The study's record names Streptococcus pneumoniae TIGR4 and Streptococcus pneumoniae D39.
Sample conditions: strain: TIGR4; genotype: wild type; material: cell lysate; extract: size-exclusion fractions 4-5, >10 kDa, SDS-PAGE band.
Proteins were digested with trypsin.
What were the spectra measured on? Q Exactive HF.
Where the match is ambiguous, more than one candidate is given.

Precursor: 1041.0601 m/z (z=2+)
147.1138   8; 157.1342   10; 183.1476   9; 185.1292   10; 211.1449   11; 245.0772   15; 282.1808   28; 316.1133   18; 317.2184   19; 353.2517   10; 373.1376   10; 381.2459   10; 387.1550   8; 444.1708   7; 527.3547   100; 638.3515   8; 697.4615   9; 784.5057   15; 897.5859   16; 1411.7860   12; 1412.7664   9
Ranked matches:
  AIDEAGIDADNVLSGIPLAVK	0.90
Modifications: none
Formula: C91H153N23O32
Monoisotopic mass: 2080.1052 Da
Share of listed intensity explained: 82%
Source protein: Glutamyl-tRNA(Gln) amidotransferase subunit A (gatA, Q04M41)
Residues: 57-77
Neutral mass: 2080.106 Da
Labelled peaks: 147.11 -> y1, 157.13 -> a2, 185.13 -> b2, 211.14 -> internal IP, 245.08 -> internal DE, 282.18 -> internal PLA, 316.11 -> internal DEA, 317.22 -> y3, 373.14 -> internal DEAG, 527.35 -> y5, 697.46 -> y7, 784.51 -> y8, 897.59 -> y9, 1411.79 -> y14